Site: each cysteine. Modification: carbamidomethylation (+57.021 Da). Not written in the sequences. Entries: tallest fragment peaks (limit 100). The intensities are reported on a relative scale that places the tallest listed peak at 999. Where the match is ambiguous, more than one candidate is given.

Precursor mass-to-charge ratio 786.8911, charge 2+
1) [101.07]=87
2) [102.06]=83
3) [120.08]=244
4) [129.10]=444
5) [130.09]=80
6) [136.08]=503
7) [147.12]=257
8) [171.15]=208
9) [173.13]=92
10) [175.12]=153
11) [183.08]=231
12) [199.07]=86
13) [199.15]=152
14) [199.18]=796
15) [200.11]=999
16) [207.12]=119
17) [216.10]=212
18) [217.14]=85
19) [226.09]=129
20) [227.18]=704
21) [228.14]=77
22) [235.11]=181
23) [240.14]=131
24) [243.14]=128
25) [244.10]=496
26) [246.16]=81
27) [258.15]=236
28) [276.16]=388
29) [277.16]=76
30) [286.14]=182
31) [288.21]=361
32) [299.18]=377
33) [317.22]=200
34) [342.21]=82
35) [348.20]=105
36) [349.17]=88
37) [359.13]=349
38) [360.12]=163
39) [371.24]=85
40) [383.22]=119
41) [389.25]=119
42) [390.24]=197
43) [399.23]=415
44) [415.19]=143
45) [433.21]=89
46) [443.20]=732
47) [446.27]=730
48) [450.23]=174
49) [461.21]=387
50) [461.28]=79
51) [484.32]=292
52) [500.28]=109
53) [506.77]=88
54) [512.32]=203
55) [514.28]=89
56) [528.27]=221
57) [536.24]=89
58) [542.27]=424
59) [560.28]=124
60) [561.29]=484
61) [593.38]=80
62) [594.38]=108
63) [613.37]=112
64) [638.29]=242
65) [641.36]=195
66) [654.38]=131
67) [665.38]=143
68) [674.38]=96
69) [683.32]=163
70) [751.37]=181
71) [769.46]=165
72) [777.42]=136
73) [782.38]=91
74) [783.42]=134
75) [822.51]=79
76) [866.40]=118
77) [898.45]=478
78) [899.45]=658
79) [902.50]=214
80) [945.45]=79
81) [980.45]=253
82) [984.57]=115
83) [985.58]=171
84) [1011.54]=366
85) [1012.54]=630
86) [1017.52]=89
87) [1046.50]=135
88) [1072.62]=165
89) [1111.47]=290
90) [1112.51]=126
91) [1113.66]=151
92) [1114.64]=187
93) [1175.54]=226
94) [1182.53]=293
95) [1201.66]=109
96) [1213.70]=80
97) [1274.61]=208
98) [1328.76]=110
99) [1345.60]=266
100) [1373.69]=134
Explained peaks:
- b2, 200.11
- Imm-Y, 136.08
- y1-H2O, 129.10
- y2, 276.16
- b3, 299.18
- y1, 147.12
- Imm-F, 120.08
- y2-H2O, 258.15
- b2-NH3, 183.08
- y9, 1175.54
- y10, 1274.61
- y12++, 751.37
- y5, 683.32
- y8, 1046.50
- y11, 1373.69
- y6, 782.38
- y4, 536.24
- Imm-Q, 101.07
- Imm-E, 102.06
- y1-NH3, 130.09
- y7, 945.45
Rank 1: AQVVETYVFMEEK [high]
Modifications: none | Theoretical neutral mass: 1571.7541 Da | Mass error: +8.6 ppm | Share of listed intensity explained: 23% | Bonds covered: 11 of 12 | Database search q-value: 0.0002 | Stretches of unproven order: M10-E11
Apparently also in the isolation window: ILYAMNDLGMTSDK, charge 2, m/z 786.39; its peaks: b2 227.18, y3 349.17, b3 390.24, y4 450.23, b4 461.28, y6 638.29, y8 866.40, y9 980.45, y11 1182.53, y12 1345.60

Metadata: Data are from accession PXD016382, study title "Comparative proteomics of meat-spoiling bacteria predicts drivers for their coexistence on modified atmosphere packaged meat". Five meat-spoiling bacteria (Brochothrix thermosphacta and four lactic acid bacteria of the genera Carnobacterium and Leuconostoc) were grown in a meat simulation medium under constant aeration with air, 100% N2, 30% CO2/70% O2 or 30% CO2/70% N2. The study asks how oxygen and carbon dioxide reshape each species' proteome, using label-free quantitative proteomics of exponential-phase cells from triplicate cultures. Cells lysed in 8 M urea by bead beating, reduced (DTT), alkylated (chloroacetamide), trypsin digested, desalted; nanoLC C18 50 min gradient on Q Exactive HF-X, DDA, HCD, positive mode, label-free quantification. Sample details: material: bacterial cells; medium: meat simulation medium; time: exponential growth phase. The peptides result from digestion with trypsin. How were the spectra acquired? On Q Exactive HF-X, using HCD.